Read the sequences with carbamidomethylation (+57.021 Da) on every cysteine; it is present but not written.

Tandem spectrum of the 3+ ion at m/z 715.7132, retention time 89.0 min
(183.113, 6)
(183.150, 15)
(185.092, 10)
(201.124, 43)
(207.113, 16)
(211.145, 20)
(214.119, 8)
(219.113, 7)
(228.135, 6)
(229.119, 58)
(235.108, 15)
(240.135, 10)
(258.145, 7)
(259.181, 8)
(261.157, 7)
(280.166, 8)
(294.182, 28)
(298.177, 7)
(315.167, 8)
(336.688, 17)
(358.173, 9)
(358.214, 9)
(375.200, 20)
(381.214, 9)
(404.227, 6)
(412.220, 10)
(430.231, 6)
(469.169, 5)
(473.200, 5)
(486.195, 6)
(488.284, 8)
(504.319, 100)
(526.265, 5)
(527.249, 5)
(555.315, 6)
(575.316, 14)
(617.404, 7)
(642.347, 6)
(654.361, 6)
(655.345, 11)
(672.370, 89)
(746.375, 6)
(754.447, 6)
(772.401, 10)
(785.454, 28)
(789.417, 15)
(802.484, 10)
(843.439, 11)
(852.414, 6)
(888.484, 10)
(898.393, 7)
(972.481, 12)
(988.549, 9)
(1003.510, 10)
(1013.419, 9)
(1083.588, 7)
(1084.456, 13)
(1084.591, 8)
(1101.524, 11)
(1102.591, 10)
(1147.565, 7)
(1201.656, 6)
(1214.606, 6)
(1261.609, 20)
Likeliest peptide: KEPSLSFVDSGNVLPSINNK
Confidence: 99%
Theoretical neutral mass: 2144.1113 Da
Mass error: +3.0 ppm
Explained intensity: 39%
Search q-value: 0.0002
Protein: Alpha-2-macroglobulin family protein (HMPREF0397_0223, D5RAI8)
Residues: 139-158
Organism: Fusobacterium nucleatum
Neutral mass: 2144.118 Da
Fragment annotation: y(2) at 261.157, y(3) at 375.200, y(4) at 488.284, y(5) at 575.316, y(6) at 672.370, y(6)^2+ at 336.688, y(7) at 785.454, b(2) at 258.145, b(5) at 555.315, b(6) at 642.347, b(7) at 789.417, b(8) at 888.484, b(9) at 1003.510, b(11) at 1147.565, b(12) at 1261.609, y(3)-17 at 358.173, y(6)-18 at 654.361, y(6)-17 at 655.345, b(2)-18 at 240.135, int PSL-18 at 280.166, int PSL at 298.177, int SIN at 315.167, int PSIN at 412.220, int PSINN at 526.265

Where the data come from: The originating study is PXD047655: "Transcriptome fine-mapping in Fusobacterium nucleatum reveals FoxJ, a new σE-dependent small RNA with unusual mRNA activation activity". Sample: Fusobacterium nucleatum subsp. nucleatum ATCC 23726. Proteolysis: trypsin. MS/MS on Orbitrap Fusion, fragmentation by HCD.